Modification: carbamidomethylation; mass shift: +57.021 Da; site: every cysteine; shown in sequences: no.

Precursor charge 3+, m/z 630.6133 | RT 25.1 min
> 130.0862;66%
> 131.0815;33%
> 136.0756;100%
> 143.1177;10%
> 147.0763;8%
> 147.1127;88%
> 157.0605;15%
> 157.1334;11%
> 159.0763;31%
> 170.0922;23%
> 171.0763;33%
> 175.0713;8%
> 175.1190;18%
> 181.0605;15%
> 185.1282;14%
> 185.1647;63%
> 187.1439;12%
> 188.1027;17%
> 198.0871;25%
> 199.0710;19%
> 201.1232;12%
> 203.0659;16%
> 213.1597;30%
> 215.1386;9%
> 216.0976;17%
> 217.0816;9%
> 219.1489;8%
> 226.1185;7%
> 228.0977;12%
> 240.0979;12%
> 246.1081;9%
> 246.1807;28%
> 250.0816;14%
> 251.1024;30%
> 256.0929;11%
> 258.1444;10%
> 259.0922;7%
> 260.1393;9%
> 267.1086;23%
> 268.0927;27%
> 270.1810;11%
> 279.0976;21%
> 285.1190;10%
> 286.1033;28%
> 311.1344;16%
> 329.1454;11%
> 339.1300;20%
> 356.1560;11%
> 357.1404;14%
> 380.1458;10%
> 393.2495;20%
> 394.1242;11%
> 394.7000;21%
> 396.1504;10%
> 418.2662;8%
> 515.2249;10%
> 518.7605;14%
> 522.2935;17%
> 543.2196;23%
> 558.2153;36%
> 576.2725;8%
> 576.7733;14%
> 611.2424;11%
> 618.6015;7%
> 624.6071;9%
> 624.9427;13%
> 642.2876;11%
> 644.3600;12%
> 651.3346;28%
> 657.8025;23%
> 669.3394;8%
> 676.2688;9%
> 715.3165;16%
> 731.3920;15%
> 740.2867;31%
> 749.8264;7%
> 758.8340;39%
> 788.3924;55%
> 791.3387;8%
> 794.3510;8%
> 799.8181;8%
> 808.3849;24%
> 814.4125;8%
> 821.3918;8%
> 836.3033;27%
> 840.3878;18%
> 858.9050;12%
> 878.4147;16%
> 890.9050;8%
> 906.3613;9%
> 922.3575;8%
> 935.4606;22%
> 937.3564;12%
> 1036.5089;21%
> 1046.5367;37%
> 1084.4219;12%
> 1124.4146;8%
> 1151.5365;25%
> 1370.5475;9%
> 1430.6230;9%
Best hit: QSSASDYDTFHEEFVK
How sure: firm
Not ruled out: -
Elemental formula: C83H116N20O31
Intensity explained: 64%
Backbone bonds with an ion: 14 of 15
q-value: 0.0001
Measured neutral mass: 1888.818 Da
Peak annotations:
147.1127,y1
246.1807,y2
393.2495,y3
522.2935,y4
651.3346,y5
788.3924,y6
394.7000,y6^2
935.4606,y7
1036.5089,y8
518.7605,y8^2
1151.5365,y9
576.2725,y9^2
657.8025,y10^2
715.3165,y11^2
758.8340,y12^2
794.3510,y13^2
216.0976,b2
130.0862,y1-NH3
749.8264,y12-H2O^2
198.0871,b2-H2O
199.0710,b2-NH3
285.1190,b3-H2O
286.1033,b3-NH3
356.1560,b4-H2O
357.1404,b4-NH3
558.2153,b6-H2O
836.3033,b8-H2O
937.3564,b9-H2O
1084.4219,b10-H2O
611.2424,b11-H2O^2
740.2867,b13-H2O^2
188.1027,a2
624.6071,p-H2O^3
131.0815,int. SA-CO
147.0763,int. SS-CO
157.0605,int. SS-H2O
159.0763,int. SA
175.0713,int. SS
203.0659,int. SD
217.0816,int. DT
228.0977,int. SSA-H2O
246.1081,int. SSA
251.1024,int. DY-CO
259.0922,int. EE
267.1086,int. HE
279.0976,int. DY
380.1458,int. YDT
394.1242,int. DYD
396.1504,int. HEE
515.2249,int. TFHE
543.2196,int. FHEE
136.0756,imm Y
624.9427,p-H2O^3 isotope
Probable co-eluting peptide: IVSDISPETGLK, 2+, precursor 629.85. Ions: b2 213.1597, y4 418.2662, y6 644.3600, y7 731.3920, y10 1046.5367

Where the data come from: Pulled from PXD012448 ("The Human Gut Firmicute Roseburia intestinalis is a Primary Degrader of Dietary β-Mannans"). Organism(s): Roseburia intestinalis L1-82. Recorded for this sample: strain: L1-82; genome: PRJNA30005; medium: YCFA with 0.5% glucose; time: mid-exponential phase. Proteins were subjected to digestion with trypsin. Spectra from Q Exactive, fragmentation method HCD.